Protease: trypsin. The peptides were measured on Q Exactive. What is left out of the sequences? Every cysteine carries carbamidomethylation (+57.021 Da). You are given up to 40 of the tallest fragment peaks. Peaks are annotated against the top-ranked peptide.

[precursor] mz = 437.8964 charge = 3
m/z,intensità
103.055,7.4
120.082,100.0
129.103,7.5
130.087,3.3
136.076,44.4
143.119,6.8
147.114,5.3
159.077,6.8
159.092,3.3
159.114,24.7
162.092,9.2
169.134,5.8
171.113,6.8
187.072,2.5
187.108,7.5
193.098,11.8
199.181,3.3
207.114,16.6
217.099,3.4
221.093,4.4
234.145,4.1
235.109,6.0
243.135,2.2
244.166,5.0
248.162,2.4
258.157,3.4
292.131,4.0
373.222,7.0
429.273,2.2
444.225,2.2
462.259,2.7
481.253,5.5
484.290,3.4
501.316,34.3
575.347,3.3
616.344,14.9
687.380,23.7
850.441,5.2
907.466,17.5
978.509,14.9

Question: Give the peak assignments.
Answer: 147.114 -> y1 +K, 244.166 -> y2 +P, 501.316 -> y4 +TR, 616.344 -> y5 +D, 687.380 -> y6 +A, 850.441 -> y7 +Y, 907.466 -> y8 +G, 978.509 -> y9 +A, 235.109 -> b2 +FS, 129.103 -> y1-H2O, 130.087 -> y1-NH3, 484.290 -> y4-NH3, 217.099 -> b2-H2O, 444.225 -> b5-H2O, 207.114 -> a2, 143.119 -> int(VA-CO), 159.077 -> int(AD-CO), 159.114 -> int(SV-CO), 171.113 -> int(VA), 187.072 -> int(AD), 187.108 -> int(SV), 193.098 -> int(GY-CO), 221.093 -> int(GY), 258.157 -> int(TR), 292.131 -> int(AGY), 120.082 -> imm. F, 136.076 -> imm. Y

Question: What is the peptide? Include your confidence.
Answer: FSVAGYADTRPK - 0.99

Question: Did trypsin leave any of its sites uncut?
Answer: No missed sites.

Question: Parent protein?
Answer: MotB (motB, Q56332, Treponema phagedenis), residues 202 to 213.